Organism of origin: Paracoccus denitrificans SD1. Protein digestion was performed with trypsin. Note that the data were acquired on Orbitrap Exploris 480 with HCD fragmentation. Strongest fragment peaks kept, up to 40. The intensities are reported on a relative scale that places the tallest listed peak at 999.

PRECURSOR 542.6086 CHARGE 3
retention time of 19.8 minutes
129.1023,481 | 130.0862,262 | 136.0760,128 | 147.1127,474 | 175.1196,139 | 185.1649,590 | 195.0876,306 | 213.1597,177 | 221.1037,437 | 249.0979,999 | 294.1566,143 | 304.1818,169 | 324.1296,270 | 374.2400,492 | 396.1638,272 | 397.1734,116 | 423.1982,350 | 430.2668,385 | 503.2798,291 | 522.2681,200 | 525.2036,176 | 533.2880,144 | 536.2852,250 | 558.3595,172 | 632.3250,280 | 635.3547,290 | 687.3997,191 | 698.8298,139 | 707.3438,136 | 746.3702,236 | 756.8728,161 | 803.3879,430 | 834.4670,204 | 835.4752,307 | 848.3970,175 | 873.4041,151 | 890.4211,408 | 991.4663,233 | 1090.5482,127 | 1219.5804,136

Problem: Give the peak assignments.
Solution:
185.1649 a(2)
374.2400 y(4)
129.1023 y(1)-H2O
147.1127 y(1)
803.3879 y(8)
890.4211 y(9)
423.1982 internal-VGHE
195.0876 internal-GH
503.2798 y(5)
635.3547 b(6)
632.3250 y(6)
324.1296 internal-GHE
130.0862 y(1)-NH3
536.2852 b(5)
746.3702 y(7)
991.4663 y(10)
213.1597 b(2)
756.8728 y(15)^2+
873.4041 y(9)-NH3
294.1566 internal-VGH
698.8298 y(14)-NH3^2+
707.3438 y(14)^2+
1219.5804 y(12)
1090.5482 y(11)

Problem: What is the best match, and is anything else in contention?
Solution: IVGHEVTSGNEEGGLK
Confidence: 0.99
Also possible: none found

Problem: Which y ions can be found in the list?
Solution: y1, y4, y5, y6, y7, y8, y9, y10, y11, y12, y14 and y15.

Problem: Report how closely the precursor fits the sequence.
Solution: Since the calculated m/z is 542.6092, the error works out to -1.0 ppm.

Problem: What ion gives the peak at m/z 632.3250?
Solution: m/z 632.3250 is due to y(6), that is, the last 6 residues (EEGGLK), charge 1+.